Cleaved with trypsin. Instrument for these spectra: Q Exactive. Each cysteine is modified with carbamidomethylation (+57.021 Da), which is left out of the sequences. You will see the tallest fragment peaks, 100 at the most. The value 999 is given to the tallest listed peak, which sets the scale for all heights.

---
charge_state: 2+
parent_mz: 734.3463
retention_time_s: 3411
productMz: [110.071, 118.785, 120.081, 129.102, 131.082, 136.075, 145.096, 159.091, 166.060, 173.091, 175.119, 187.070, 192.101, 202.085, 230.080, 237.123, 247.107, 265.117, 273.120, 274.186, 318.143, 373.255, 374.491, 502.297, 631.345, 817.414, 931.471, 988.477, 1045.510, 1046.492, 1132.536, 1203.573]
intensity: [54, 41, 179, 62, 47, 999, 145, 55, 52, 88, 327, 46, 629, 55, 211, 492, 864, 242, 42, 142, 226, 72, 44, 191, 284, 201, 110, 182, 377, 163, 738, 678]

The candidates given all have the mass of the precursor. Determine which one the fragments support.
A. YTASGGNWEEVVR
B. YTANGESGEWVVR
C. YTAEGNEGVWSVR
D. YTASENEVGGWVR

Final answer: A, YTASGGNWEEVVR. Compare the matched b and y ions: 11 for A, 6 for B, 5 for C and 6 for D.

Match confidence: 99%
Annotated peaks:
* 175.12 = y1
* 274.19 = y2
* 373.26 = y3
* 502.30 = y4
* 631.35 = y5
* 817.41 = y6
* 988.48 = y8
* 1045.51 = y9
* 1132.54 = y10
* 1203.57 = y11
* 265.12 = b2
* 247.11 = b2-H2O
* 318.14 = b3-H2O
* 237.12 = a2
* 145.10 = int(TA-CO)
* 173.09 = int(TA)
* 273.12 = int(ASGG)
* 136.08 = Y immonium
* 159.09 = W immonium